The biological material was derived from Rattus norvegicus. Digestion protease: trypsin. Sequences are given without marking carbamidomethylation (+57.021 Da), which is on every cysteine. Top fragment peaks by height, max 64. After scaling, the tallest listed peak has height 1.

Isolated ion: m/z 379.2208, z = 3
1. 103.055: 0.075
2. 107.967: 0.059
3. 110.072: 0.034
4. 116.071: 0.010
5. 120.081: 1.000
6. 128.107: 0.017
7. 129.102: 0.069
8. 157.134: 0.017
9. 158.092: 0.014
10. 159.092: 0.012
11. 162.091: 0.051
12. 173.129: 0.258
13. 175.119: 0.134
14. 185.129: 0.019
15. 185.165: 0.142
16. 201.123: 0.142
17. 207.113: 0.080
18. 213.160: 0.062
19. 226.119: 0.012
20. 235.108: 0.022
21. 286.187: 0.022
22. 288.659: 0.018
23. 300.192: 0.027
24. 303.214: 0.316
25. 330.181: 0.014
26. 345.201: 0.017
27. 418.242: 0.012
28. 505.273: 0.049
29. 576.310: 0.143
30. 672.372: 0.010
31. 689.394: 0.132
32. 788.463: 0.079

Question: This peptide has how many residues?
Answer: Length: 9 residues.

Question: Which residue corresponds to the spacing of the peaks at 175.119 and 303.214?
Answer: The observed gap, 128.095, agrees with the residue mass of lysine (K), 128.095.

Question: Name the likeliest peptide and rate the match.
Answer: SIVFEKEKR
Posterior probability: 0.99

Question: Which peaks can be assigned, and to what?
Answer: 120.081 [imm. F]; 158.092 [y1-NH3]; 173.129 [a2]; 175.119 [y1]; 185.165 [int IV-CO]; 201.123 [b2]; 213.160 [int IV]; 286.187 [y2-NH3]; 300.192 [b3]; 303.214 [y2]; 345.201 [y5^2]; 672.372 [y5-NH3]; 689.394 [y5]

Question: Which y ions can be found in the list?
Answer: y1, y2 and y5.